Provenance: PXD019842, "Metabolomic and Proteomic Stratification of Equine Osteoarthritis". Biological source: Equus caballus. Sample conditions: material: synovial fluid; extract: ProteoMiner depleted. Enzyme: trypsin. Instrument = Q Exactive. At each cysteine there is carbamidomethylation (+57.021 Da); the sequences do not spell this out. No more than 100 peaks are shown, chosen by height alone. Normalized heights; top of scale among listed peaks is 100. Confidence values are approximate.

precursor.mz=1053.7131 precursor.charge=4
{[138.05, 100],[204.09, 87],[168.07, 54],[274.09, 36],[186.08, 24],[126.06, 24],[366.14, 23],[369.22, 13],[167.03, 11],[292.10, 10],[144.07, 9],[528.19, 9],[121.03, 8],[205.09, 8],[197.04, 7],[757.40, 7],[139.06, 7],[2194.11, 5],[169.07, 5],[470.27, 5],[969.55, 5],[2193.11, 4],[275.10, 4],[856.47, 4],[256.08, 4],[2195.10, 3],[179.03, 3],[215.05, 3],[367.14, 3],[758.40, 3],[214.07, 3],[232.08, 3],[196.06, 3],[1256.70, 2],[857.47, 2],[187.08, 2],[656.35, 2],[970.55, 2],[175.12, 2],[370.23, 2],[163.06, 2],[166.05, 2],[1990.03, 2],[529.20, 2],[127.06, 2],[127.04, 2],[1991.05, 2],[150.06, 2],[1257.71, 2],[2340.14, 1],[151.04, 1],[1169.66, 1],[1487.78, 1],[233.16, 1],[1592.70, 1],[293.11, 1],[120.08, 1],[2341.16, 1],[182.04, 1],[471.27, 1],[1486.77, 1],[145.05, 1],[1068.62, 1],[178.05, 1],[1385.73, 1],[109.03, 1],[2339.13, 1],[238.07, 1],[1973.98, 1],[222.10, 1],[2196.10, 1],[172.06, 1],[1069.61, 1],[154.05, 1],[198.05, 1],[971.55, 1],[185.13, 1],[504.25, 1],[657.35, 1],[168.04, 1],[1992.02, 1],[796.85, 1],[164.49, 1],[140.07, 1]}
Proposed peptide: FIN[+2221.7878]ETESTVIVTWTPPR
Chance of being right: 90%
Error: +3.5 ppm | Intensity explained: 82% | Bond coverage: 12 of 16 | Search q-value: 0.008 | Protein match: Fibronectin (FN1, Q28377) | Species: Equus caballus | Observed mass: 4210.823 Da
Ion assignments: [(175.12, "y(1)"), (369.22, "y(3)"), (470.27, "y(4)"), (656.35, "y(5)"), (757.40, "y(6)"), (856.47, "y(7)"), (969.55, "y(8)"), (1068.62, "y(9)"), (1169.66, "y(10)"), (1256.70, "y(11)"), (1385.73, "y(12)"), (1486.77, "y(13)"), (233.16, "a(2)"), (138.05, "oxonium HexNAc fragment"), (144.07, "oxonium HexNAc fragment"), (168.07, "oxonium HexNAc-2H2O"), (186.08, "oxonium HexNAc-H2O"), (204.09, "oxonium HexNAc"), (274.09, "oxonium NeuAc-H2O"), (292.10, "oxonium NeuAc"), (366.14, "oxonium HexHexNAc"), (528.19, "oxonium Hex2HexNAc"), (1990.03, "Y0"), (2193.11, "Y1"), (120.08, "imm(F)"), (139.06, "oxonium HexNAc fragment+i"), (169.07, "oxonium HexNAc-2H2O+i"), (187.08, "oxonium HexNAc-H2O+i"), (205.09, "oxonium HexNAc+i"), (275.10, "oxonium NeuAc-H2O+i"), (293.11, "oxonium NeuAc+i"), (367.14, "oxonium HexHexNAc+i"), (370.23, "y(3)+i"), (471.27, "y(4)+i"), (529.20, "oxonium Hex2HexNAc+i"), (657.35, "y(5)+i"), (758.40, "y(6)+i"), (857.47, "y(7)+i"), (970.55, "y(8)+i"), (971.55, "y(8)+2i"), (1069.61, "y(9)+i"), (1257.71, "y(11)+i"), (1487.78, "y(13)+i"), (1991.05, "Y0+i"), (2194.11, "Y1+i"), (2195.10, "Y1+2i"), (2196.10, "Y1+3i")]